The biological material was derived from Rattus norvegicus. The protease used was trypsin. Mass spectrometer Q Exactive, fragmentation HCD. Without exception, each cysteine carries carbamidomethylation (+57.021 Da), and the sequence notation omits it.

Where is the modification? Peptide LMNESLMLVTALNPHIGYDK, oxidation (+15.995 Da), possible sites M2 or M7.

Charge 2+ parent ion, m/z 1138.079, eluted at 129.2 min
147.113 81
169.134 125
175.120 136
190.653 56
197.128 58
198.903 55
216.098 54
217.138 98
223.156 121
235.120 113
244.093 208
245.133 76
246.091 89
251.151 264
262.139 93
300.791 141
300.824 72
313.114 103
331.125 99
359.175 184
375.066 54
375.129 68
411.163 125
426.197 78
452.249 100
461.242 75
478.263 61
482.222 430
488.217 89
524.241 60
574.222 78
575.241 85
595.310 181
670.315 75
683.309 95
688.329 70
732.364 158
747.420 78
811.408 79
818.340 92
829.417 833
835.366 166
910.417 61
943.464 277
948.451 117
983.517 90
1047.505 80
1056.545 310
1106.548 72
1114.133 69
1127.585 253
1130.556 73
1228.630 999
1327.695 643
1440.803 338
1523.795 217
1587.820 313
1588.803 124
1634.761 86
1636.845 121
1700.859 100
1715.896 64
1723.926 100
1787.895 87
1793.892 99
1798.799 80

ion(s): b3 at 359.175, b4 at 488.217 and y14 at 1587.820 | fits: M7 | does not fit: M2. M7 is the modified position, so the peptide reads LMNESLM[Oxidation]LVTALNPHIGYDK.

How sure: very high, 99%
Peak labels: 147.113 is y1, 216.098 is int. NE-28, 217.138 is a2, 223.156 is int. HI-28, 235.120 is int. PH, 244.093 is int. NE, 245.133 is b2, 246.091 is int. MN, 251.151 is int. HI, 262.139 is y2, 313.114 is int. NES-18, 331.125 is int. NES, 359.175 is b3, 461.242 is int. SLM[Oxidation]L, 482.222 is y4, 488.217 is b4, 575.241 is b5, 595.310 is y5, 670.315 is b6-18, 683.309 is int. PHIGYD, 688.329 is b6, 732.364 is y6, 811.408 is y7-18, 818.340 is b7-17, 829.417 is y7, 835.366 is b7, 943.464 is y8, 948.451 is b8, 983.517 is b9-64, 1047.505 is b9, 1056.545 is y9, 1127.585 is y10, 1130.556 is b10-18, 1228.630 is y11, 1327.695 is y12, 1440.803 is y13, 1587.820 is y14, 1723.926 is y16-64